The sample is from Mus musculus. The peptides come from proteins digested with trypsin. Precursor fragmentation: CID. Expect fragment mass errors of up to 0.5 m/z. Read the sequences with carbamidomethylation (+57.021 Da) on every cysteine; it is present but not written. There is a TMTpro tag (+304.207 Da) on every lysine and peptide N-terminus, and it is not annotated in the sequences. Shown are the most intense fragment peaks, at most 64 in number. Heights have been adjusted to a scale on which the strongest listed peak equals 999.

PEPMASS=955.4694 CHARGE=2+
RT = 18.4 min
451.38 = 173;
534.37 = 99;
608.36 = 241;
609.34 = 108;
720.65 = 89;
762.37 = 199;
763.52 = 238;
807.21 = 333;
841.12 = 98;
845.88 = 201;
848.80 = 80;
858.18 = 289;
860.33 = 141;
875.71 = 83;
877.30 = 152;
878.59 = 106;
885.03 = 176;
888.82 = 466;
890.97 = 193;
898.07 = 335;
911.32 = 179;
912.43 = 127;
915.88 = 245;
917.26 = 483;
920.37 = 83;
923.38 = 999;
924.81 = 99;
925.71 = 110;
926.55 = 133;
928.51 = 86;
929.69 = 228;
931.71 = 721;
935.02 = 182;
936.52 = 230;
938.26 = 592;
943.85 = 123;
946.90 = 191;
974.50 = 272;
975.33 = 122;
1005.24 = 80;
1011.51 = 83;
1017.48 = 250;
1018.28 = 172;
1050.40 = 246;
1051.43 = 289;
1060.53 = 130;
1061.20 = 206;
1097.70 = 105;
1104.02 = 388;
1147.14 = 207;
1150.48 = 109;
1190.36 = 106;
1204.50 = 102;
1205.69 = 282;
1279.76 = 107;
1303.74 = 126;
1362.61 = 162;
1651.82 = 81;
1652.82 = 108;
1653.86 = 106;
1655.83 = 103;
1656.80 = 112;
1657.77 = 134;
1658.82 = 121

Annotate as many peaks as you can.
451.38	y1
534.37	y2-H3PO4
608.36	b3
609.34	b3 M+1
762.37	y4-H3PO4
860.33	y4
1050.40	b7
1204.50	y8-H3PO4
1205.69	y7

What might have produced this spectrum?
SSEPTEDVET[Phospho]K (prob. 99%)

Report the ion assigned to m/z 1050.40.
Peak m/z 1050.40 -> b7: the first 7 residues (SSEPTED), charge 1+.

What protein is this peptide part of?
Trans-Golgi network integral membrane protein 1 (Tgoln1, Q62313), residues 230 to 240 (other genes whose proteins hold it: 1).

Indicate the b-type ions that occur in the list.
b3 and b7.